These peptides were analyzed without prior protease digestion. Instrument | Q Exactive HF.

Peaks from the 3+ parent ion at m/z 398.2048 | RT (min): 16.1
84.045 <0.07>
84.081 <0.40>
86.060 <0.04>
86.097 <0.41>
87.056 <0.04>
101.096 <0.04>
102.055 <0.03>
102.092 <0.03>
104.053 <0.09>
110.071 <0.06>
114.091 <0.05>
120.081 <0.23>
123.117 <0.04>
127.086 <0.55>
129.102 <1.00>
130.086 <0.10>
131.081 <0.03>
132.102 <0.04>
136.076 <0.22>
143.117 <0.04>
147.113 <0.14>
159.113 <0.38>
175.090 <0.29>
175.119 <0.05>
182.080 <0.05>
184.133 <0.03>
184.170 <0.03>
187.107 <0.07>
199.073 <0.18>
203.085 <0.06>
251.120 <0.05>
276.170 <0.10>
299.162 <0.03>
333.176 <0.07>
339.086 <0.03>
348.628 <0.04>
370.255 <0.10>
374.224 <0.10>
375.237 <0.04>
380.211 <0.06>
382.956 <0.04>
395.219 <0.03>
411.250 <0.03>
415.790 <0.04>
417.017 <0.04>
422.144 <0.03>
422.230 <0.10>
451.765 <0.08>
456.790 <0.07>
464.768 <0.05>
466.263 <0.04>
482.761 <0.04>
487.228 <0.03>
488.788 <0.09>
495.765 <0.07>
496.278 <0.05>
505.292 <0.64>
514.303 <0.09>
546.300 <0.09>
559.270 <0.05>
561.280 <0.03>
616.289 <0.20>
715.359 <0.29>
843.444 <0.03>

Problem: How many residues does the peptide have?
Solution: A total of 11 residues.

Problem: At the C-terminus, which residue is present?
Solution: Lysine, symbol K.

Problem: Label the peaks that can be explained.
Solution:
147.113,y1 +K
333.176,y3 +AD
559.270,y5 +PE
616.289,y6 +G
715.359,y7 +V
843.444,y8 +K
422.230,y8++
495.765,y9++ +F
561.280,y10++ +M
203.085,b2 +AM
129.102,y1-H2O
130.086,y1-NH3
175.090,a2
375.237,int FKV
84.045,E-H2O immonium
84.081,K-NH3 immonium
102.055,E immonium
104.053,M immonium
120.081,F immonium

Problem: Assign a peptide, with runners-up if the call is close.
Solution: AMFKVGPEADK, 0.99